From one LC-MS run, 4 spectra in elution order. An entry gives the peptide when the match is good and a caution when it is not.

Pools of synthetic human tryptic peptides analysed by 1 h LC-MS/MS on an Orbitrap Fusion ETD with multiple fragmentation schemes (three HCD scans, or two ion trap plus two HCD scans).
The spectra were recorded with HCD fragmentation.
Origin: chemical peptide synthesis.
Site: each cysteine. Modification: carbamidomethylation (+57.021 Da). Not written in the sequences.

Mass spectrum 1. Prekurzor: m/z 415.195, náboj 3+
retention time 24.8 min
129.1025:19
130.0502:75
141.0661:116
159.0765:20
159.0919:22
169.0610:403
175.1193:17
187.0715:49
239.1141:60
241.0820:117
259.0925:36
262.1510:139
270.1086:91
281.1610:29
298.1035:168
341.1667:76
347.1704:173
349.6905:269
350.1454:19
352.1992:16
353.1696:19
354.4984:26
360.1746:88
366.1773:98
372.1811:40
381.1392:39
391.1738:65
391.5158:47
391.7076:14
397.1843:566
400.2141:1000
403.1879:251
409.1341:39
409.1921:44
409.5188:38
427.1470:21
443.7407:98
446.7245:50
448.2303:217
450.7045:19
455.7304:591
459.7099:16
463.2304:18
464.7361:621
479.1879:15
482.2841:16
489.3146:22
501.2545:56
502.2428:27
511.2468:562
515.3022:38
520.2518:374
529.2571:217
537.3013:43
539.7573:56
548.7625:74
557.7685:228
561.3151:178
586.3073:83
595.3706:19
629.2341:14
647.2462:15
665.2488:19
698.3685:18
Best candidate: EGEETHLWSR
Probability: 0.99
Molecular formula: C53H78N16O19
Monoisotopic mass: 1242.5629 Da
Intensity explained: 63%
Neutral mass: 1242.563 Da
Fragment annotation:
175.1193 → y1
262.1510 → y2
448.2303 → y3
561.3151 → y4
281.1610 → y4++
698.3685 → y5
349.6905 → y5++
400.2141 → y6++
464.7361 → y7++
529.2571 → y8++
557.7685 → y9++
372.1811 → y9+++
187.0715 → b2
455.7304 → y7-H2O++
520.2518 → y8-H2O++
548.7625 → y9-H2O++
169.0610 → b2-H2O
298.1035 → b3-H2O
427.1470 → b4-H2O
665.2488 → b6-H2O
159.0765 → a2
409.1921 → prec-H2O+++
409.5188 → prec-NH3+++
239.1141 → int(TH)
241.0820 → int(EE-H2O)
259.0925 → int(EE)
352.1992 → int(THL)
159.0919 → immonium W

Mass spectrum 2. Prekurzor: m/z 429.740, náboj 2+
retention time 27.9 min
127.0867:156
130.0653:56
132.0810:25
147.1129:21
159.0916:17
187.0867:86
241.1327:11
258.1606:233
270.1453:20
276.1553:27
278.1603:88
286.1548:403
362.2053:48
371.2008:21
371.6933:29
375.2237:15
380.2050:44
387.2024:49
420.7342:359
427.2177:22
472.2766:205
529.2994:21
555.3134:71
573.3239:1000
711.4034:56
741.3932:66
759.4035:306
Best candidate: VWTPVEK
Probability: 0.99
Molecular formula: C41H63N9O11
Monoisotopic mass: 857.4647 Da
Intensity explained: 86%
Neutral mass: 857.465 Da
Fragment annotation:
147.1129 → y1
276.1553 → y2
375.2237 → y3
472.2766 → y4
573.3239 → y5
759.4035 → y6
380.2050 → y6++
286.1548 → b2
387.2024 → b3
555.3134 → y5-H2O
278.1603 → y5-H2O++
741.3932 → y6-H2O
371.2008 → y6-H2O++
371.6933 → y6-NH3++
258.1606 → a2
420.7342 → prec-H2O++
427.2177 → int(TPVE)
159.0916 → immonium W

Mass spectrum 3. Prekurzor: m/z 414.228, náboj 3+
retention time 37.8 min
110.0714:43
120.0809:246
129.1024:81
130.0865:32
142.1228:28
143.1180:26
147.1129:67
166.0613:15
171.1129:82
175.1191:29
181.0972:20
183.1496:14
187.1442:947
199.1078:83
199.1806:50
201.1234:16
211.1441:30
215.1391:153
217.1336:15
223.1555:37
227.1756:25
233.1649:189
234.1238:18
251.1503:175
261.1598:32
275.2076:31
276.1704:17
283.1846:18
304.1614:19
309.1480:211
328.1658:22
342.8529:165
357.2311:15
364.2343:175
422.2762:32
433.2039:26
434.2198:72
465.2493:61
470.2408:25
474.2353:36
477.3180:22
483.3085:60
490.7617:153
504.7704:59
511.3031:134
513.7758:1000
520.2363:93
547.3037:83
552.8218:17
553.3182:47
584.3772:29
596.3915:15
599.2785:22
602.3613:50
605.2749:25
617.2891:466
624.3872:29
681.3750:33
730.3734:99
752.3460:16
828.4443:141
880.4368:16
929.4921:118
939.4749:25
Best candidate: TIPTFQMFKK
Probability: 0.99
Molecular formula: C59H93N13O14S
Monoisotopic mass: 1239.6686 Da
Intensity explained: 58%
Neutral mass: 1239.662 Da
Fragment annotation:
147.1129 → y1
275.2076 → y2
422.2762 → y3
553.3182 → y4
681.3750 → y5
828.4443 → y6
929.4921 → y7
465.2493 → y7++
513.7758 → y8++
342.8529 → y8+++
215.1391 → b2
129.1024 → y1-H2O
130.0865 → y1-NH3
504.7704 → y8-H2O++
187.1442 → a2
171.1129 → int(PT-CO)
181.0972 → int(PT-H2O)
183.1496 → int(IP-CO)
199.1078 → int(PT)
211.1441 → int(IP)
276.1704 → int(FK)
474.2353 → int(PTFQ)
605.2749 → int(PTFQM)
752.3460 → int(PTFQMF)
120.0809 → immonium F

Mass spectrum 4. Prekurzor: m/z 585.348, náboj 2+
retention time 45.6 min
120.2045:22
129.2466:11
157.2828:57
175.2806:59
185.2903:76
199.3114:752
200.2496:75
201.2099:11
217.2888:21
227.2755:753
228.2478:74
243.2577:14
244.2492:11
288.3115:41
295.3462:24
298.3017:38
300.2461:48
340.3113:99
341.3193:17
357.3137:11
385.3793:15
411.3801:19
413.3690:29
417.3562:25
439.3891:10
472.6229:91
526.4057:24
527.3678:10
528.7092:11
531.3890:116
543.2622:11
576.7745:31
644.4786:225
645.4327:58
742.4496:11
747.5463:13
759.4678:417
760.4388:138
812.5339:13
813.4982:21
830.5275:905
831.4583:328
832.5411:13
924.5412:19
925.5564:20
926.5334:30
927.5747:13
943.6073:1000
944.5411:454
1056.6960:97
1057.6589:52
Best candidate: ILIADLNELR
Probability: 0.60
Neutral mass: 1168.681 Da
Fragment annotation: none